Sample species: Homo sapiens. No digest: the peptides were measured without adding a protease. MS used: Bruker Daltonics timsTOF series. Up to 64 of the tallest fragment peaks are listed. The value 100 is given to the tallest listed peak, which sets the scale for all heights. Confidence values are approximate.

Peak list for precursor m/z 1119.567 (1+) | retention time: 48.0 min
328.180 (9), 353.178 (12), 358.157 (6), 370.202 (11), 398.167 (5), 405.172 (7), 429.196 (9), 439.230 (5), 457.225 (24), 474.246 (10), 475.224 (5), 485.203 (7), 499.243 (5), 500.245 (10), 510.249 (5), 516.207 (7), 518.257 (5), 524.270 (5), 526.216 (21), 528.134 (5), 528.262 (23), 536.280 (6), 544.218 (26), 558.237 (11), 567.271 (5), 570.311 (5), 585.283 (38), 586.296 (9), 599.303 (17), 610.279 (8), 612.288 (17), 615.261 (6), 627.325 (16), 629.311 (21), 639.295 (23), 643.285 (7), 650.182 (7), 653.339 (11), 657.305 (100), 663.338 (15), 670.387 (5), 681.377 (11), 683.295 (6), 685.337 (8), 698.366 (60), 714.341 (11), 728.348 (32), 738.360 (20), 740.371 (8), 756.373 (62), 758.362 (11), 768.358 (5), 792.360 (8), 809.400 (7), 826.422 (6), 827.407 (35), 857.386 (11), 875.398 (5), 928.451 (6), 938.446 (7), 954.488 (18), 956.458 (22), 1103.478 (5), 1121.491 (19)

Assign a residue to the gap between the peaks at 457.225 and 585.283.
A residue mass of 128.059, that of glutamine (Q), matches the observed gap of 128.058.

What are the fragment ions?
663.338 -> y5; 328.180 -> b3; 457.225 -> b4; 585.283 -> b5; 698.366 -> b6; 826.422 -> b7; 954.488 -> b8; 518.257 -> y4-NH3; 567.271 -> b5-H2O; 809.400 -> b7-NH3; 370.202 -> internal QIQ; 499.243 -> internal EQIQ; 586.296 -> b5 isotope

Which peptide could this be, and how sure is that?
DVLEQIQQF
P(correct): 99%
Close rivals: n/a

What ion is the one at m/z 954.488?
m/z: 954.488 | Ion: b8 | Description: the first 8 residues (DVLEQIQQ), charge 1+

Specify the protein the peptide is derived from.
Bromodomain-containing protein 8 (BRD8, Q9H0E9), residues 803 to 811.